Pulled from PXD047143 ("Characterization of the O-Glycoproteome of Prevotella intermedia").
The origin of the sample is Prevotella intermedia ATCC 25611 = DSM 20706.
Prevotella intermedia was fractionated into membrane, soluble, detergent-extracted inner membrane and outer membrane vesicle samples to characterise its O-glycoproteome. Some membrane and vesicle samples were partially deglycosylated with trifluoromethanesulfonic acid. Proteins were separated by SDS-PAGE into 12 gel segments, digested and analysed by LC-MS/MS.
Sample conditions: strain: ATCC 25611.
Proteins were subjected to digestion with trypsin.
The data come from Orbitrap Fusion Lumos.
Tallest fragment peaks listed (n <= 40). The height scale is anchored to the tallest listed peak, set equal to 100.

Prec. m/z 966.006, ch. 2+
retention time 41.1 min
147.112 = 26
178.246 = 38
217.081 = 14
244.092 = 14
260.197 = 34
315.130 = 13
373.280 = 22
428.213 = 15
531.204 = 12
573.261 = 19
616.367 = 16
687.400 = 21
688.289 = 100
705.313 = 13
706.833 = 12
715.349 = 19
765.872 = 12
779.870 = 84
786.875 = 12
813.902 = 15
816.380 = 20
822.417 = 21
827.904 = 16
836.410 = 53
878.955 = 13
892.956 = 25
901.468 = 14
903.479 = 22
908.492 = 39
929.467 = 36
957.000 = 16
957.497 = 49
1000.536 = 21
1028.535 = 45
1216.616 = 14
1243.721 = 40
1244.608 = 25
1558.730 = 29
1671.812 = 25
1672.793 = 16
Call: DRETADKLVSEANELIK
Reliability: 99%
Next best: nothing close
Monoisotopic mass: 1930.0007 Da; Bond coverage: 12 of 16; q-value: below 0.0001
Assignments:
* 147.112 = y1
* 217.081 = internal-SE
* 244.092 = internal-NE
* 260.197 = y2
* 315.130 = internal-EAN
* 373.280 = y3
* 428.213 = internal-ANEL
* 573.261 = b5
* 616.367 = y5
* 687.400 = y6
* 688.289 = b6
* 706.833 = b13-NH3++
* 715.349 = b13++
* 779.870 = b14++
* 816.380 = b7
* 827.904 = b15-NH3++
* 836.410 = b15++
* 892.956 = b16++
* 901.468 = a8
* 903.479 = y8
* 908.492 = y16++
* 929.467 = b8
* 957.000 = p-H2O++
* 957.497 = p-NH3++
* 1000.536 = a9
* 1028.535 = b9
* 1216.616 = a11
* 1243.721 = y11
* 1244.608 = b11
* 1558.730 = b14
* 1671.812 = b15